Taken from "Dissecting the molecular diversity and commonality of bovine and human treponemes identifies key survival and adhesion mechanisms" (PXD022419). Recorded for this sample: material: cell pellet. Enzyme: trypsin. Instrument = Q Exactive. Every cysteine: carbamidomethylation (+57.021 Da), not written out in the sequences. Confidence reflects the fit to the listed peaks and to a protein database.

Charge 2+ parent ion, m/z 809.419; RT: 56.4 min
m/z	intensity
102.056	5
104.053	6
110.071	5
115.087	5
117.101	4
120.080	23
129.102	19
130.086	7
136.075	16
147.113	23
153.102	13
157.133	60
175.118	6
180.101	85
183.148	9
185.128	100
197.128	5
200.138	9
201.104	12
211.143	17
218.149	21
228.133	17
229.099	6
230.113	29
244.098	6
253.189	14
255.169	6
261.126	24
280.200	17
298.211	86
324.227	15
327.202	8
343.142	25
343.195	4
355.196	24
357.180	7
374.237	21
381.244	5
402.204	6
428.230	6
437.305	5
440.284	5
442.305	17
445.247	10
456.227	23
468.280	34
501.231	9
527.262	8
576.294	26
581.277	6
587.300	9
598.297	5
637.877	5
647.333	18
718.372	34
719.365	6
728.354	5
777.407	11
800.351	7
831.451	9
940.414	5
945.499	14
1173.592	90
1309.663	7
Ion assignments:
  185.13 b2
  1173.59 y12
  298.21 b3
  157.13 a2
  718.37 y8
  230.11 internal-AAS
  576.29 y6
  343.14 internal-PMN
  261.13 internal-LM(ox)
  456.23 internal-PMNL
  147.11 y1
  374.24 y4
  218.15 y2
  129.10 y1-H2O
  647.33 y7
  280.20 b3-H2O
  228.13 internal-NL
  945.50 y10
  201.10 internal-PM-CO
  445.25 b4
  587.30 y12^2
  831.45 y9
  200.14 y2-H2O
  527.26 internal-PMNLA
  130.09 y1-NH3
  104.05 immonium M
  229.10 internal-PM
  598.30 internal-PMNLAA
  343.20 internal-LAAS
Plausible peptides:
  AILM(ox)PMNLAASDGVAK - 0.99
Mods: oxidation on M4
Chemical formula: C69H120N18O22S2
Calculated monoisotopic mass: 1616.8266 Da
Explained intensity: 64%
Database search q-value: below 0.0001
Observed mass: 1616.823 Da
Stretches of unproven order: A1-I2, P5-M6, S11-D12, G13-V14